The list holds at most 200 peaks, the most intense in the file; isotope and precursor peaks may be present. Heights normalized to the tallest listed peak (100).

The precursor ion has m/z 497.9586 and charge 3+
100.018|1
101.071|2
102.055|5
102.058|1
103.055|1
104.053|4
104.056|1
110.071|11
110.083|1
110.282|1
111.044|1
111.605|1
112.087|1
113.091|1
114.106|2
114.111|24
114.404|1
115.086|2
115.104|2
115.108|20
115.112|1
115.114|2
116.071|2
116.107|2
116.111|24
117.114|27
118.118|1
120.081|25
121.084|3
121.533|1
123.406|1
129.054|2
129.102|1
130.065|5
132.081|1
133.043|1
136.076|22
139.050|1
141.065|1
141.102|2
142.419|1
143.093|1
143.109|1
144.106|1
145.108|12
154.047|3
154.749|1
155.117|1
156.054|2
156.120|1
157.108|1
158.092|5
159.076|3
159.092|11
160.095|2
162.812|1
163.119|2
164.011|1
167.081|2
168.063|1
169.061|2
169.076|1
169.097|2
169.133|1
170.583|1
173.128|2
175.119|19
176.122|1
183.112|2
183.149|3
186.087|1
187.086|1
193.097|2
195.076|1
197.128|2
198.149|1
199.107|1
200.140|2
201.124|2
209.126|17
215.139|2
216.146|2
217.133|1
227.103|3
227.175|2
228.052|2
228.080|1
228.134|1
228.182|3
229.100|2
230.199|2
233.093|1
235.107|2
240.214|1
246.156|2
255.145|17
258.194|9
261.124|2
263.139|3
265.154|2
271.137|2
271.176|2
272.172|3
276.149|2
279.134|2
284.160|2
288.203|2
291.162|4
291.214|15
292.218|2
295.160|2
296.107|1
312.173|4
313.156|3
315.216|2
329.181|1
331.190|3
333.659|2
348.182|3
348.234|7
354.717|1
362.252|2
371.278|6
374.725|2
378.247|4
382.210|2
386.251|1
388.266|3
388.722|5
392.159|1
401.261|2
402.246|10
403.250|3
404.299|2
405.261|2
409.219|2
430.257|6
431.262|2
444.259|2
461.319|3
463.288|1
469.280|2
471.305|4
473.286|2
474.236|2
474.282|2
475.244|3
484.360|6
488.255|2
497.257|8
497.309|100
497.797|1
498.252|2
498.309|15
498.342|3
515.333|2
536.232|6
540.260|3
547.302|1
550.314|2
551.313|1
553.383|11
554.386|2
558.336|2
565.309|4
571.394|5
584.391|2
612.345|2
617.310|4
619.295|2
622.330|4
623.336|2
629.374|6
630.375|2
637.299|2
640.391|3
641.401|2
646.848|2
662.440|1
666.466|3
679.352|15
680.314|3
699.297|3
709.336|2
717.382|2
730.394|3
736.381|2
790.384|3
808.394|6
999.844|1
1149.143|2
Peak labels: 117.114 [reporter ion], 116.111 [reporter ion], 114.111 [reporter ion], 136.076 [Y immonium], 115.108 [reporter ion], 175.119 [y1], 679.352 [y6], 145.108 [intact tag], 553.383 [b4-H2O], 402.246 [y3], 258.194 [b1], 808.394 [y7], 371.278 [b2], 484.360 [b3], 102.055 [E immonium], 158.092 [y1-NH3], 571.394 [b4], 622.330 [y5], 565.309 [y4], 790.384 [y7-H2O], 403.250 [y3 isotope], 666.466 [b5-H2O], 623.336 [y5 isotope], 288.203 [y2], 114.106 [reporter ion], 554.386 [b4-H2O isotope], 271.176 [y2-NH3], 115.104 [reporter ion], 230.199 [a1], 115.114 [reporter ion], 116.107 [reporter ion], 115.112 [reporter ion], 547.302 [y4-H2O], 392.159 [GGYN internal], 176.122 [y1 isotope], 112.087 [R-NH3 immonium], 118.118 [reporter ion isotope], 157.108 [y1-H2O]
First choice: [iTRAQ4plex]-LILSLEGGYNLR 99%
PTMs: an iTRAQ 4-plex tag on the N-terminus | Chemical formula: C65[13C]3H114N17[15N]O19 | Calculated mass: 1490.8579 Da | Mass error: -2.6 ppm | Intensity explained: 34% | Source protein: Protein deacetylase HDAC6 (Hdac6, Q9Z2V5) | Neutral mass: 1490.854 Da

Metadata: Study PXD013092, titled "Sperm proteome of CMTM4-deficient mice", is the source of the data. Sample origin: Mus musculus. Recorded for this sample: material: sperm; itraq mix: Cmtm4 knockout and wild type. enzyme=trypsin. The peptides were measured on Q Exactive.